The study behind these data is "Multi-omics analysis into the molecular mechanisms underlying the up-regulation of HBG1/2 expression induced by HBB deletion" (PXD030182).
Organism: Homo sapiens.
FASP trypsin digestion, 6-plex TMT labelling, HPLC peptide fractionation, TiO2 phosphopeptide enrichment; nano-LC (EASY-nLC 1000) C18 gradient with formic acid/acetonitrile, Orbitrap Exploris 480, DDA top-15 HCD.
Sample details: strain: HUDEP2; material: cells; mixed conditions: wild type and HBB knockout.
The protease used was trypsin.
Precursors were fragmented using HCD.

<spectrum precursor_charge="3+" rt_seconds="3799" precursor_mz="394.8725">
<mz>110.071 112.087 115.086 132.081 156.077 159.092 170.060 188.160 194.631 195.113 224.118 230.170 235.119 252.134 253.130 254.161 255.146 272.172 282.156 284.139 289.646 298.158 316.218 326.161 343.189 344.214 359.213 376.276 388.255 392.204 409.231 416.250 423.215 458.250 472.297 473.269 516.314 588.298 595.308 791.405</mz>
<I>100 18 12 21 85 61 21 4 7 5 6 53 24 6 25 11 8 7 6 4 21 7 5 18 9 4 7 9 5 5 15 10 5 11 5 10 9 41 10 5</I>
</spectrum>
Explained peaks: 110.07 = imm(H) | 112.09 = imm(R-NH3) | 156.08 = y(1) | 159.09 = imm(W) | 230.17 = intact tag | 235.12 = y(2)-H2O | 253.13 = y(2) | 254.16 = internal-RP | 289.65 = y(4)-NH3^2 | 298.16 = y(4)^2 | 343.19 = internal-WR | 388.26 = a(1) | 392.20 = y(3)-NH3 | 409.23 = y(3) | 416.25 = b(1) | 473.27 = b(2) | 588.30 = b(3) | 595.31 = y(4)
First choice: (tmt)-WGDWRPH (prob. 0.99)
Modified residues: a TMT 6/10/11-plex tag on the N-terminus
Formula: C53[13C]4H76N15[15N]O12
Theoretical neutral mass: 1181.5933 Da
Bond coverage: 6 of 6
Neutral mass: 1181.596 Da
Specificity: one end was not made by the enzyme